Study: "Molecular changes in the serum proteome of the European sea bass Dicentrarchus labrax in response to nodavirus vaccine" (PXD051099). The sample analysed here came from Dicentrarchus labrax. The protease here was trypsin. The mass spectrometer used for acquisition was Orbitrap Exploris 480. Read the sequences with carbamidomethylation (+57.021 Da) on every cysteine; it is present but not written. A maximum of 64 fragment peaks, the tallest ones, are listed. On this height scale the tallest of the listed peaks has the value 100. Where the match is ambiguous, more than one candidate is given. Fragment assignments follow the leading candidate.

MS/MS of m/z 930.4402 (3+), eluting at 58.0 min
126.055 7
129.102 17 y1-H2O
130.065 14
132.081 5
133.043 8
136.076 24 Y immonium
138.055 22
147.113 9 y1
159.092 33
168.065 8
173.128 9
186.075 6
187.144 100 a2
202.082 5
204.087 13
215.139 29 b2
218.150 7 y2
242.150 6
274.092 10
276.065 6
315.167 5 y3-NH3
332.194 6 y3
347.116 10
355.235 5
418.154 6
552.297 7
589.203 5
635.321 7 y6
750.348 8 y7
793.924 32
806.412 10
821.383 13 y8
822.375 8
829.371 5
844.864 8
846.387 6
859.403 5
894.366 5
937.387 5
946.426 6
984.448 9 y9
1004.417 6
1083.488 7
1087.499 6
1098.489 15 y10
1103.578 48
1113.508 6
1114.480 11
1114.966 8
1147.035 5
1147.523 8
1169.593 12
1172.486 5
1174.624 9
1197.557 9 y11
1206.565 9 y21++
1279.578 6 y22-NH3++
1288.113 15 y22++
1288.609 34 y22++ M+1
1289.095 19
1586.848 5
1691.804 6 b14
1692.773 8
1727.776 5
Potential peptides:
  TIYGEEEIKHTYQVNYADMTANAK	99%
Mods: none
Formula: C122H185N31O42S
Theoretical neutral mass: 2788.3014 Da
Error: -0.9 ppm
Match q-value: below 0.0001
Protein match: Vitellogenin domain-containing protein (apobb.1, A0A8C4GX89)
Location: 1723-1746
Order taken from the database: T1-I2, G4-Q13, M19-A21